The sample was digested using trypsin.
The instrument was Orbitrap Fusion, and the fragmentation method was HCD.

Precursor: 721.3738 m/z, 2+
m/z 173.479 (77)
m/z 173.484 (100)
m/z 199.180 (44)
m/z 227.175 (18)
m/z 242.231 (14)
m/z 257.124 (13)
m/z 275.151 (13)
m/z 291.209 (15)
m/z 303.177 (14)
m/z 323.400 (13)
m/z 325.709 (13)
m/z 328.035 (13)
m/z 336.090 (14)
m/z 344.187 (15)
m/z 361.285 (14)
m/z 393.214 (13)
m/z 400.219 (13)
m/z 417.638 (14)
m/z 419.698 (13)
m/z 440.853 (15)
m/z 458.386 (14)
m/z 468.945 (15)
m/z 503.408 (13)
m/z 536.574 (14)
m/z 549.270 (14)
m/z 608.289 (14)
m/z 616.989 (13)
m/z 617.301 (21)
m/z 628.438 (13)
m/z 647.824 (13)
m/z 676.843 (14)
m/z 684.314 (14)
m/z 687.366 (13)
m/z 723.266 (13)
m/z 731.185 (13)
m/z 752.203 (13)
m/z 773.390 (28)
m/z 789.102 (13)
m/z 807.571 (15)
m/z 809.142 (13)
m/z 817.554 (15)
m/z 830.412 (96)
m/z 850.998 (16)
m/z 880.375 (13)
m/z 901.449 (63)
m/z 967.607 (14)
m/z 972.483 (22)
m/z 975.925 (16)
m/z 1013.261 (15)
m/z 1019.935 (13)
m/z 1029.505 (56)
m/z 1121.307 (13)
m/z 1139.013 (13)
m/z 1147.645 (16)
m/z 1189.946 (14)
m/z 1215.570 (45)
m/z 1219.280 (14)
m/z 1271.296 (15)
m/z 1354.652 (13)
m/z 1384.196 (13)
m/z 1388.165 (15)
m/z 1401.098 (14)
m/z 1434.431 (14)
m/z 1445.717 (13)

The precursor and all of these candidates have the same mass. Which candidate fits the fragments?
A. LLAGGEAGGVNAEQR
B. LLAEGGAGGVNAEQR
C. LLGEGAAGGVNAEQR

C - LLGEGAAGGVNAEQR.

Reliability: confident
Peak assignments: 199.18 is a2, 227.18 is b2, 257.12 is internal GAAG, 303.18 is y2, 608.29 is y13++, 617.30 is y5, 773.39 is y7, 830.41 is y8, 901.45 is y9, 972.48 is y10, 1029.51 is y11, 1215.57 is y13